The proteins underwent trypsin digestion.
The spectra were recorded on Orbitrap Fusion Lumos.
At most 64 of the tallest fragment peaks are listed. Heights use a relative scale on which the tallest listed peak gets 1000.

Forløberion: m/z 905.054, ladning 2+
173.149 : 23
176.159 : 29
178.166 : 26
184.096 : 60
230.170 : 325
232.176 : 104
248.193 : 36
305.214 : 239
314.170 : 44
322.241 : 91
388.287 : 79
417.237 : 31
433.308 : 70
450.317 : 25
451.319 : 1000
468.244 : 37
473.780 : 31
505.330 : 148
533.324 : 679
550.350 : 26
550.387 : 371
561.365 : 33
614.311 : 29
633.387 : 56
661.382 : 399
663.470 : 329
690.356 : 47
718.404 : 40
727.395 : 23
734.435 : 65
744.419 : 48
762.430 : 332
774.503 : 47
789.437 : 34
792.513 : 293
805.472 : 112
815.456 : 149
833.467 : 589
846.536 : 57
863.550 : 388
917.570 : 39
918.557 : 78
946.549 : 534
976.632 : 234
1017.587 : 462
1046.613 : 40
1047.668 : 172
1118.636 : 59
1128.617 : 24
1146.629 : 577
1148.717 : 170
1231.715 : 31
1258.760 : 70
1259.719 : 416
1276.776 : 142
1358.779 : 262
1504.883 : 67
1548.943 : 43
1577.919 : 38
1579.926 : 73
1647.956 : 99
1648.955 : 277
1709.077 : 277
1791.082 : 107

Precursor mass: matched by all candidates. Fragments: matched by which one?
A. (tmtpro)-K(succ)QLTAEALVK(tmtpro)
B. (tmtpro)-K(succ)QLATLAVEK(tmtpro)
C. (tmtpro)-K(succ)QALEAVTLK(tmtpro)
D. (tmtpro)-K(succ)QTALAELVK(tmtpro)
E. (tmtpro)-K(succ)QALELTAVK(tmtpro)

D fits best.

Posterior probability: 90%
Peak labels: 451.319 [y(1)] | 533.324 [b(1)] | 833.467 [b(4)] | 1146.629 [b(7)] | 946.549 [b(5)] | 1017.587 [b(6)] | 1259.719 [b(8)] | 661.382 [b(2)] | 863.550 [y(5)] | 550.387 [y(2)] | 762.430 [b(3)] | 663.470 [y(3)] | 792.513 [y(4)] | 1358.779 [b(9)] | 305.214 [tag ion] | 976.632 [y(6)] | 1047.668 [y(7)] | 1148.717 [y(8)] | 815.456 [b(4)-H2O] | 505.330 [a(1)] | 1276.776 [y(9)] | 805.472 [a(4)] | 918.557 [a(5)] | 433.308 [y(1)-H2O] | 1258.760 [y(9)-H2O] | 734.435 [a(3)] | 1118.636 [a(7)] | 633.387 [a(2)] | 744.419 [b(3)-H2O] | 774.503 [y(4)-H2O] | 314.170 [internal LAE] | 473.780 [b(5)^2] | 1231.715 [a(8)] | 1128.617 [b(7)-H2O]